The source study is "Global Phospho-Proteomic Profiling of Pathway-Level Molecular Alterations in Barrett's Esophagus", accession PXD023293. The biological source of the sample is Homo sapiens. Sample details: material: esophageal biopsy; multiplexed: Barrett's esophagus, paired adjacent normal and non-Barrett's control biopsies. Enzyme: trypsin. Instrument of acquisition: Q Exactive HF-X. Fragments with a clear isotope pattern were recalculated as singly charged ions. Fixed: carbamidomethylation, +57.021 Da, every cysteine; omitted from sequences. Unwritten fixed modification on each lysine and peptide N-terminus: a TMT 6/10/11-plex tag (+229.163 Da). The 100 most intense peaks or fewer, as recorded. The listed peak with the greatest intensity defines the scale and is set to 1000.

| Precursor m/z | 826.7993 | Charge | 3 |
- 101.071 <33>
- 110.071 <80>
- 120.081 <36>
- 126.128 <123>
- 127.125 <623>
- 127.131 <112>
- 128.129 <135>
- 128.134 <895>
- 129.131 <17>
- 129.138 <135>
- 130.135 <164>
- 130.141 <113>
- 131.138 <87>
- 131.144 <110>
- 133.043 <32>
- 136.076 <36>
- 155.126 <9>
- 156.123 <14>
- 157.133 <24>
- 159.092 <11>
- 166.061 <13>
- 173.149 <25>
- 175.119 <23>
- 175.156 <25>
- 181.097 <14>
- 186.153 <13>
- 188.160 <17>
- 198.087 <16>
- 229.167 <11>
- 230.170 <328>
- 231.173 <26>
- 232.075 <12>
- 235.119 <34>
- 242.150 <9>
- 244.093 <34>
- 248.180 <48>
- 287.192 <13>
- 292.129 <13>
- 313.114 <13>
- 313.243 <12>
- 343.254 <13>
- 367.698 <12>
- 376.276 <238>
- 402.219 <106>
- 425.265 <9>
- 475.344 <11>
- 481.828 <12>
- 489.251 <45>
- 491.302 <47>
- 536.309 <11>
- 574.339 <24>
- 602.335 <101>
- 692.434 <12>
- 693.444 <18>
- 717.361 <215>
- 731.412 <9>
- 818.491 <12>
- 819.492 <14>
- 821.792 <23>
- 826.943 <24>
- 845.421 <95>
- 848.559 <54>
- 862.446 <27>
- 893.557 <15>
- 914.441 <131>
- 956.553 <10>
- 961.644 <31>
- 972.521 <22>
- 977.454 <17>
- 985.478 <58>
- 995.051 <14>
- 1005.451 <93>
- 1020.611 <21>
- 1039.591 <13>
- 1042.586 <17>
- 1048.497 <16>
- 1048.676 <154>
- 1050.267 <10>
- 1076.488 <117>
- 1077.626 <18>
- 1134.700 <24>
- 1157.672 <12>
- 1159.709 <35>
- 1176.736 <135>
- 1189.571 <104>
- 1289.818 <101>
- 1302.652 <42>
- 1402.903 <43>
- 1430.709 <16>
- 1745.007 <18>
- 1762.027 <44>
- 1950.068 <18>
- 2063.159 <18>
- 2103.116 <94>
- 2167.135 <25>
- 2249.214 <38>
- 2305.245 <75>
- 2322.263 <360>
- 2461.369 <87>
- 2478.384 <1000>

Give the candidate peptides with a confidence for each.
GDSIDQCALIQSIKDK, 0.99

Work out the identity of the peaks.
376.276 -> y(1) +K, 491.302 -> y(2) +D, 848.559 -> y(3) +K, 961.644 -> y(4) +I, 1048.676 -> y(5) +S, 1176.736 -> y(6) +Q, 1289.818 -> y(7) +I, 1402.903 -> y(8) +L, 1762.027 -> y(11) +QCA, 287.192 -> b(1) +G, 402.219 -> b(2) +D, 489.251 -> b(3) +S, 602.335 -> b(4) +I, 717.361 -> b(5) +D, 845.421 -> b(6) +Q, 1005.451 -> b(7) +C, 1076.488 -> b(8) +A, 1189.571 -> b(9) +L, 1302.652 -> b(10) +I, 1430.709 -> b(11) +Q, 2103.116 -> b(15), 1159.709 -> y(6)-NH3, 693.444 -> y(8)-NH3++, 1745.007 -> y(11)-NH3, 574.339 -> a(4), 977.454 -> a(7), 1048.497 -> a(8), 2478.384 -> precursor, 101.071 -> immonium Q, 133.043 -> immonium C(cam), 230.170 -> tag ion, 126.128 -> reporter ion, 127.125 -> reporter ion, 127.131 -> reporter ion, 128.129 -> reporter ion, 128.134 -> reporter ion, 129.131 -> reporter ion, 129.138 -> reporter ion, 130.135 -> reporter ion, 130.141 -> reporter ion, 131.138 -> reporter ion, 131.144 -> reporter ion, 231.173 -> tag ion 13C

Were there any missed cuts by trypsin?
The sequence shows 1: after K14.

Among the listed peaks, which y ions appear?
y1, y2, y3, y4, y5, y6, y7, y8 and y11.

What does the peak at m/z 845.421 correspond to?
Peak m/z 845.421 -> b(6): the first 6 residues (GDSIDQ), charge 1+.